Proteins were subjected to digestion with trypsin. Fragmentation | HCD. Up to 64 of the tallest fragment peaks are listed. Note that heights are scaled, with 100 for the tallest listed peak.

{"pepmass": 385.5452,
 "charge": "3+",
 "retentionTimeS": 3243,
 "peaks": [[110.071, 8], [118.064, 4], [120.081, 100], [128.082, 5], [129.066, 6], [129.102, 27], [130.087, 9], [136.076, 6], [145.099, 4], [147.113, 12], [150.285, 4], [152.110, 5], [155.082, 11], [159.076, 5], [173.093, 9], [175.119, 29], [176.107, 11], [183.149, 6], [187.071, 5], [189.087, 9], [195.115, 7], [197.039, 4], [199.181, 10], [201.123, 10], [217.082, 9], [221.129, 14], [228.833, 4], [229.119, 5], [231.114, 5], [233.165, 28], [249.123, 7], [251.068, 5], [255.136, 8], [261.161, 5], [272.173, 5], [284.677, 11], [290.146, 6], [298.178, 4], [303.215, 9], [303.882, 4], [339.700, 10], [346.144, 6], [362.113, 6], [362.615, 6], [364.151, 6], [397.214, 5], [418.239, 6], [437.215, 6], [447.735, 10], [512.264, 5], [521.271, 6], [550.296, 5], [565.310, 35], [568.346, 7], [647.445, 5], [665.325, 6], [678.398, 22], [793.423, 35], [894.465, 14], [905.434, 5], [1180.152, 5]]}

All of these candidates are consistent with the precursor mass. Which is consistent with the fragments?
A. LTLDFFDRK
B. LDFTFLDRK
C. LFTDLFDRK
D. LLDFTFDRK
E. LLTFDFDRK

LFTDLFDRK (C). b and y ions matched in the spectrum: 6 for A, 8 for B, 13 for C, 6 for D and 6 for E.

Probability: 99%
Peak annotations: y1 (147.113); y2 (303.215); y2(2+) (152.110); y3 (418.239); y4 (565.310); y5 (678.398); y5(2+) (339.700); y6 (793.423); y6(2+) (397.214); y7 (894.465); y7(2+) (447.735); y8(2+) (521.271); b2 (261.161); y1-H2O (129.102); y1-NH3 (130.087); y8-H2O(2+) (512.264); a2 (233.165); internal TD-CO (189.087); internal DL-CO (201.123); internal TD (217.082); internal FT-CO (221.129); internal DL (229.119); internal FT-H2O (231.114); internal FT (249.123); internal FTD (364.151); F immonium (120.081)